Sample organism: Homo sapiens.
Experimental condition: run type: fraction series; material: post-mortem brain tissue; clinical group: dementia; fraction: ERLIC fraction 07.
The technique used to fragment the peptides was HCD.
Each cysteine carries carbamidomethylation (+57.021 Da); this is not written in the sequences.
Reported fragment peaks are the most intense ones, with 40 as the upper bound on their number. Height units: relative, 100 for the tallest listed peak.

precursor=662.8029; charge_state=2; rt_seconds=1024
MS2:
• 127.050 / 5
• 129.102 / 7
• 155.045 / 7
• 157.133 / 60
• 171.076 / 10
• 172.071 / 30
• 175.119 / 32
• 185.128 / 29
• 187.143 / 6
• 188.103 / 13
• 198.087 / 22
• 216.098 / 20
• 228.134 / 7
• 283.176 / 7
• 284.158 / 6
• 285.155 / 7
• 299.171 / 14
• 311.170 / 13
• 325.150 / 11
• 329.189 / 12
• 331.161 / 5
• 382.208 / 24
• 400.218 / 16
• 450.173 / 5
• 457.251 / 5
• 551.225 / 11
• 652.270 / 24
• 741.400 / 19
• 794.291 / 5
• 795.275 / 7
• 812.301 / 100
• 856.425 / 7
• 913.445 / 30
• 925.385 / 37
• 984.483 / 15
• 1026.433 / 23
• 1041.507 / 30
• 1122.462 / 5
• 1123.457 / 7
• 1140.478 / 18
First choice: ALNTICTTCDR (secure, 99%)
Mods: only the fixed ones
Calculated monoisotopic mass: 1323.5911 Da
Precursor error: +0.1 ppm
Share of listed intensity explained: 67%
From protein: ATP-dependent 6-phosphofructokinase, muscle type (PFKM, P08237)
Species: Homo sapiens
Neutral mass: 1323.591 Da
Marked peaks:
y6: 812.301
a2: 157.133
y7: 925.385
y1: 175.119
b2: 185.128
y5: 652.270
b4-H2O: 382.208
y8: 1026.433
int. NT-H2O: 198.087
int. NT: 216.098
y9: 1140.478
b4: 400.218
b3: 299.171
int. NT-CO: 188.103
y4: 551.225
y9-NH3: 1123.457
y6-NH3: 795.275
int. LN: 228.134
y3: 450.173
y6-H2O: 794.291
y9-H2O: 1122.462